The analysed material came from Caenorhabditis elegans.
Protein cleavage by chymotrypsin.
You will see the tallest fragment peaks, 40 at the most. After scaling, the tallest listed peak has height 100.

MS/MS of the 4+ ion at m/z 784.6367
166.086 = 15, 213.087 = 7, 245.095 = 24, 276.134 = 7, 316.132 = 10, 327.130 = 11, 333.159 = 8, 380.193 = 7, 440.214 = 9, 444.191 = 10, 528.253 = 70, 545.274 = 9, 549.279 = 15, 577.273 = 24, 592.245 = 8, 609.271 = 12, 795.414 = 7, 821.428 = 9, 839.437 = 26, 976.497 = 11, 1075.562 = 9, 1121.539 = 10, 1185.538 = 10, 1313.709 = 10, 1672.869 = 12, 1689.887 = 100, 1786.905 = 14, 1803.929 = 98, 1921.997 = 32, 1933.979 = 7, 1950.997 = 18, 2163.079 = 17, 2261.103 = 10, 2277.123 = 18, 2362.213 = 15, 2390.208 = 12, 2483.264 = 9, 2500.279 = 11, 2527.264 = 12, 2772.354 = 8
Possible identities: {"NARADLPTHVVRMLDNFPDNLHPM[+15.9949]AQF": "90%"}
PTMs: oxidation on M24
Elemental formula: C137H211N41O40S2
Precursor mass error: -0.0 ppm
Bond coverage: 12 of 26
Species: Caenorhabditis elegans
Neutral mass: 3134.518 Da
Order not fixed by the main ion series: N1-D5, L6-T8, V11-D15, P18-D19, P23-Q26
Fragment annotation: b_15 (1689.887), b_16 (1803.929), b_5 (528.253), b_8 (839.437), internal PDNLH (577.273), internal PM[+15.9949] (245.095), b_20 (2277.123), b_17 (1950.997), b_19 (2163.079), a_21 (2362.213), y_1 (166.086), b_16-NH3 (1786.905), b_21 (2390.208), y_5 (609.271), b_22 (2527.264), b_15-NH3 (1672.869), b_9 (976.497), internal PDN (327.130), internal PM[+15.9949]A (316.132), y_10-CH4SO (1121.539), internal PM[+15.9949]AQ (444.191), y_10 (1185.538), b_12-NH3 (1313.709), y_5-CH4SO (545.274), b_8-H2O (821.428), b_10 (1075.562), internal PDNL (440.214), y_5-NH3 (592.245), y_2-H2O (276.134), internal PD (213.087), b_17-NH3 (1933.979), y_7-CH4SO (795.414)